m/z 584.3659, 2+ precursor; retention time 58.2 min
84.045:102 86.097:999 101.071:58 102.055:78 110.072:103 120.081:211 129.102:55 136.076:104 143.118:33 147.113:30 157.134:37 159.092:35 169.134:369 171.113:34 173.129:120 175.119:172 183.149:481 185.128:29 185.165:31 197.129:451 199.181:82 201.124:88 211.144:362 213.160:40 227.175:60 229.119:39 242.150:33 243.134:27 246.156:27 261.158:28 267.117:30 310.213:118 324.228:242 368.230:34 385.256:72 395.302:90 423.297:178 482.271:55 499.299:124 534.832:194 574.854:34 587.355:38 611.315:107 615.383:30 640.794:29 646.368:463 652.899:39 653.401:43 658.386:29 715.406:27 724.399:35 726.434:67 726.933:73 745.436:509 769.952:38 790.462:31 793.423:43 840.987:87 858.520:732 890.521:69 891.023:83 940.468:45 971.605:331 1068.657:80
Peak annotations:
| m/z | ion |
|---|---|
| 86.097 | L/I immonium |
| 120.081 | F immonium |
| 169.134 | a2 |
| 175.119 | y1 |
| 183.149 | int PI-CO |
| 185.165 | int LV-CO |
| 197.129 | b2 |
| 199.181 | int IL-CO |
| 211.144 | int PI |
| 213.160 | int LV |
| 227.175 | int IL |
| 310.213 | b3 |
| 324.228 | int PIL |
| 368.230 | y3-NH3 |
| 385.256 | y3 |
| 395.302 | a4 |
| 423.297 | b4 |
| 482.271 | y4-NH3 |
| 499.299 | y4 |
| 534.832 | y9++ |
| 646.368 | y5 |
| 745.436 | y6 |
| 858.520 | y7 |
| 971.605 | y8 |
| 1068.657 | y9 |
Putative peptide: VPILVFNPLR (confident)
Modifications: none
Calculated monoisotopic mass: 1166.7176 Da
Share of listed intensity explained: 76%
Bond coverage: 8 of 9
From protein: FdhF/YdeP family oxidoreductase (cbbB, Q0K1F2)
Species: Cupriavidus necator
Observed mass: 1166.717 Da
Order not shown by the fragments: P8-L9

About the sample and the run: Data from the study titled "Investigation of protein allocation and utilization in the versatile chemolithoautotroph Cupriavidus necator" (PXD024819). Species sampled: Cupriavidus necator H16. Sample details: strain: H16 (DSM 428); genome: GCA_000009285.2; material: whole cells; setting: chemostat steady state; medium: minimal medium, ammonium limitation (fructose carbon source); dilution rate: 0.25 per hour. Peptides were produced with trypsin as the protease. Spectra were acquired by HCD fragmentation; the instrument was Q Exactive HF.